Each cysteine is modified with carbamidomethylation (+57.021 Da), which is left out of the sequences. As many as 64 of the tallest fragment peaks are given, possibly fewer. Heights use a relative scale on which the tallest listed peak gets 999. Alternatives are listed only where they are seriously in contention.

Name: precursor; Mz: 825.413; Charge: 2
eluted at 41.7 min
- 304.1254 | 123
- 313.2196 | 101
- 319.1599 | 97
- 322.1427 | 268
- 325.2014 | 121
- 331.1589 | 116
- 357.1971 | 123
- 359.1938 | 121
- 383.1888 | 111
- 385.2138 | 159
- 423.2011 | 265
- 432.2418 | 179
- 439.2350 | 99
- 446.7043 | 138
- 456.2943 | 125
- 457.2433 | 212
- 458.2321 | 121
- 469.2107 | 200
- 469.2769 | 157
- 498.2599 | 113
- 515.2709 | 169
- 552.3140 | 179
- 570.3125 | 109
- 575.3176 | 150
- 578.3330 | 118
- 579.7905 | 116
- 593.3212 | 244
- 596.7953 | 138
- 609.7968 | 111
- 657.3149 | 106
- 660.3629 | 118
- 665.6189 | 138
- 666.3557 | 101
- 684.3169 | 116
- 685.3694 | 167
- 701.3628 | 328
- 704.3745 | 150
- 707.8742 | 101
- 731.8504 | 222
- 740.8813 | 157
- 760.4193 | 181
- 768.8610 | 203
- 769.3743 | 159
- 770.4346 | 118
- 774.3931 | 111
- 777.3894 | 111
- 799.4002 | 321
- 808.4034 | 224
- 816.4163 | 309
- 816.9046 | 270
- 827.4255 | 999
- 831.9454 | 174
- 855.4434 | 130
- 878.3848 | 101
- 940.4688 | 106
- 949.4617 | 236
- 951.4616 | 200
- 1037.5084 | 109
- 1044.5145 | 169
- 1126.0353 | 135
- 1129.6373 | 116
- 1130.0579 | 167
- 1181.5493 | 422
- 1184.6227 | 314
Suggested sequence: IGLGQTMSAMDILDGK
Assignment confidence: fairly confident, 90%
PTMs: none
Theoretical neutral mass: 1648.8164 Da
Backbone bonds with an ion: 6 of 15
Neutral mass: 1648.811 Da
Annotation:
- 319.1599: y3
- 432.2418: y4
- 660.3629: y6
- 949.4617: y9
- 1181.5493: y11
- 768.8610: y15++
- 469.2769: b5
- 701.3628: b7
- 423.2011: y8-NH3++
- 731.8504: y14-NH3++
- 552.3140: b6-H2O
- 816.4163: precursor-H2O++
- 816.9046: precursor-NH3++

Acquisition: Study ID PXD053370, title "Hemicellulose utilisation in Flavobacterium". Sample origin: Flavobacterium sp. F52. Cultures harvested at mid-late growth, lysed by boiling in LDS buffer, single SDS-PAGE gel band excised, reduced/alkylated, trypsin digested; nanoLC-ESI-MS/MS on Orbitrap Fusion, 60 min gradient, 25 cm column; MaxQuant LFQ. Protease: trypsin. What were the spectra measured on? Orbitrap Fusion.